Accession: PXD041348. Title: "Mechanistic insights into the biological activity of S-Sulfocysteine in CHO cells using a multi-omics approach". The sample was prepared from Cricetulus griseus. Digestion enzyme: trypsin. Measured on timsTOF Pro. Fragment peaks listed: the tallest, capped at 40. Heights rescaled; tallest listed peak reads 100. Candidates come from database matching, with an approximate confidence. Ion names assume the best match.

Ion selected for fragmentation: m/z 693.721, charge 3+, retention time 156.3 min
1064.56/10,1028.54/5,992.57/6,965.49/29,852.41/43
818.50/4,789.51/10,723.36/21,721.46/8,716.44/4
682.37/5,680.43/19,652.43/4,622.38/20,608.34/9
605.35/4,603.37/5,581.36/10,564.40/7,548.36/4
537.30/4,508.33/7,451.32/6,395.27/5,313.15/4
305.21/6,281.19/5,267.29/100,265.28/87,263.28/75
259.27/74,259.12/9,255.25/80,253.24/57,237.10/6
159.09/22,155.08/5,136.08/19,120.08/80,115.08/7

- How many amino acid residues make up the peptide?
  Peptide length = 13 residues.

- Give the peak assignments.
  m/z 451.32: y1 +K(tmtpro)
m/z 508.33: y2 +G
m/z 622.38: y3 +N
m/z 721.46: y4 +V
m/z 537.30: b2 +(tmtpro)-MT
m/z 608.34: b3 +A
m/z 723.36: b4 +D
m/z 852.41: b5 +E
m/z 965.49: b6 +L
m/z 1064.56: b7 +V
m/z 605.35: y3-NH3
m/z 120.08: immonium F
m/z 305.21: tag ion

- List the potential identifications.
  (tmtpro)-MTADELVFFVNGK(tmtpro) (99%)

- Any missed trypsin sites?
  No missed cleavages.

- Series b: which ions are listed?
  b2, b3, b4, b5, b6 and b7.